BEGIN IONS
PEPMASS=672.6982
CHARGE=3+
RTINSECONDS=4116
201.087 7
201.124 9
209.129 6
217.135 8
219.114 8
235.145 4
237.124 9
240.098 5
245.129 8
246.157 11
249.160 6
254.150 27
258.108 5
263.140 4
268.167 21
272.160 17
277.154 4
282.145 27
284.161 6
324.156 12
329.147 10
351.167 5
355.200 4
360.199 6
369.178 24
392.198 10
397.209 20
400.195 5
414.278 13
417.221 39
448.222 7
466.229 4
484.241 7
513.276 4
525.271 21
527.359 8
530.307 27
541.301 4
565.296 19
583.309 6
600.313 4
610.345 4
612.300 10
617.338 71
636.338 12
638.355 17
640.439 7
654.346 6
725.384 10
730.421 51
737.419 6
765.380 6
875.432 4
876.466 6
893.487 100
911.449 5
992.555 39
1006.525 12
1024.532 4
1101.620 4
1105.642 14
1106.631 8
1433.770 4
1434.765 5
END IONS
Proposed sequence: E(cam)LSPVAEQLVYLSLGNAR (tentative); or (cam)-ELSPVAEQLVYLSLGNAR (doubtful)
Positional isomers that this scan does not fully resolve.
What each peak is (top candidate): 201.087 -> internal AE, 201.124 -> internal LS, 235.145 -> internal VY-CO, 240.098 -> internal EQ-H2O, 246.157 -> y2, 249.160 -> internal YL-CO, 258.108 -> internal EQ, 263.140 -> internal VY, 268.167 -> internal PVA, 272.160 -> a2, 277.154 -> internal YL, 282.145 -> b2-H2O, 284.161 -> internal SPV, 329.147 -> internal AEQ, 355.200 -> internal SPVA, 360.199 -> y3, 369.178 -> b3-H2O, 397.209 -> internal PVAE, 400.195 -> y4-NH3, 417.221 -> y4, 466.229 -> b4-H2O, 484.241 -> b4, 513.276 -> y5-NH3, 525.271 -> internal PVAEQ, 530.307 -> y5, 565.296 -> b5-H2O, 583.309 -> b5, 600.313 -> y6-NH3, 617.338 -> y6, 636.338 -> b6-H2O, 638.355 -> internal PVAEQL, 654.346 -> b6, 730.421 -> y7, 765.380 -> b7-H2O, 876.466 -> y8-NH3, 893.487 -> y8, 911.449 -> b8, 992.555 -> y9, 1006.525 -> b9-H2O, 1024.532 -> b9, 1105.642 -> y10, 1433.770 -> y13, 1434.765 -> y13 iso1

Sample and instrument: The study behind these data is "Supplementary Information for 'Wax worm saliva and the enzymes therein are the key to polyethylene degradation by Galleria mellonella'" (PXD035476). Material from Galleria mellonella was analysed. The study asks whether wax worm (Galleria mellonella larva) saliva and its enzymes oxidize and depolymerize polyethylene. Saliva proteins were profiled by shotgun proteomics, and fractions from size exclusion and ion exchange chromatography were analysed to narrow down candidate oxidases. enzyme=trypsin. The instrument in this experiment was Q Exactive HF.